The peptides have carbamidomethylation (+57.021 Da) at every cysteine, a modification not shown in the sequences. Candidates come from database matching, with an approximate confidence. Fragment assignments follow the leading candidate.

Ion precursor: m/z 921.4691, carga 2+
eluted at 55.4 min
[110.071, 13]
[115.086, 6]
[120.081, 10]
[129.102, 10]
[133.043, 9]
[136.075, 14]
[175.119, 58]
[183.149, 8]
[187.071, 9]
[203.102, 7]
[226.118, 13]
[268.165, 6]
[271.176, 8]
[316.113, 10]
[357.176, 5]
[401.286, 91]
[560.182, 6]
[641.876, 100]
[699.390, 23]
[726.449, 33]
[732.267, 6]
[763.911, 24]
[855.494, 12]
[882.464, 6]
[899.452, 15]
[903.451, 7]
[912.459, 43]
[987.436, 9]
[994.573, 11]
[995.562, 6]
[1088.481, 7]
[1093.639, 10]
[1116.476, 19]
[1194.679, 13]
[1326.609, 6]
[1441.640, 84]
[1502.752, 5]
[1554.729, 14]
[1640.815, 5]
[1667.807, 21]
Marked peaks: 175.119 -> y1 +R, 401.286 -> y3 +LI, 726.449 -> y6 +PLD, 855.494 -> y7 +E, 641.876 -> y11²⁺, 699.390 -> y12²⁺ +D, 763.911 -> y13²⁺ +E, 187.071 -> b2 +[+42.0106]-SG, 316.113 -> b3 +E, 560.182 -> b5 +ED, 732.267 -> b7 +AT, 987.436 -> b9 +VR, 1116.476 -> b10 +E, 1326.609 -> b12 +PL, 1441.640 -> b13 +D, 1554.729 -> b14 +L, 1667.807 -> b15 +I, 271.176 -> y2-NH3, 994.573 -> y8-NH3, 1093.639 -> y9-NH3, 1194.679 -> y10-NH3, 1088.481 -> a10, 912.459 -> prec-H2O²⁺
Ranked matches:
#1 [+42.0106]-SGEEDATVREPLDLIR (near certain)
Mass error: +3.8 ppm | Bonds covered: 11 of 15

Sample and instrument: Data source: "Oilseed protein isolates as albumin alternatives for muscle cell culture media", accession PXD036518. Recorded for this sample: organism: Brassica napus; material: rapeseed protein isolate; extract: alkaline extraction, acid precipitation, soluble at pH 7.2, ultrafiltration 3 kDa. Protein digestion was performed with trypsin. For these measurements the instrument was Orbitrap Exploris 480 and fragmentation was done by HCD.